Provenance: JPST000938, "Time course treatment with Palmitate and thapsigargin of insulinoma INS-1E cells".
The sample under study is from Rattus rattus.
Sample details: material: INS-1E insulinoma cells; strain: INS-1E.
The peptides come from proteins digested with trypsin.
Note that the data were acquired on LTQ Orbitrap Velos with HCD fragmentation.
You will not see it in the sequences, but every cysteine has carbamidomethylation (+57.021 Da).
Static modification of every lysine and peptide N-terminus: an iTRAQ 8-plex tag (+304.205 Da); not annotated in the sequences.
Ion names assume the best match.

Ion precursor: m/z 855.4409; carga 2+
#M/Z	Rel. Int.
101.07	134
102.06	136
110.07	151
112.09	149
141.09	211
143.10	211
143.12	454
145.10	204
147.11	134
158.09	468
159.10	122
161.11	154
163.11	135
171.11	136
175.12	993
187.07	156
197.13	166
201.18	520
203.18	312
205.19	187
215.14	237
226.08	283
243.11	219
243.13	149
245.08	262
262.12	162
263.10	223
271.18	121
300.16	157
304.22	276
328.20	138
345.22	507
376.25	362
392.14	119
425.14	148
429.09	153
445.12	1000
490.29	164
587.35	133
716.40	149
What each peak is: imm(Q) (101.07) | imm(E) (102.06) | imm(R-NH3) (112.09) | y1-NH3+ (158.09) | y1+ (175.12) | y2-NH3+ (271.18) | internal IEG (300.16) | y3-NH3+ (328.20) | y3+ (345.22) | b1+ (376.25) | internal FDE (392.14) | b2+ (490.29) | y5+ (587.35) | y6+ (716.40)
Putative peptide: ANQNFDEIEGIR
ID confidence: firm, 99%
Modifications: only the fixed ones
Chemical formula: C66[13C]7H116N21[15N]O25
Calculated mass: 1708.8687 Da
Explained intensity: 37%
Bond coverage: 6 of 11
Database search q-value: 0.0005
Stretches of unproven order: Q3-D6, I8-E9, G10-I11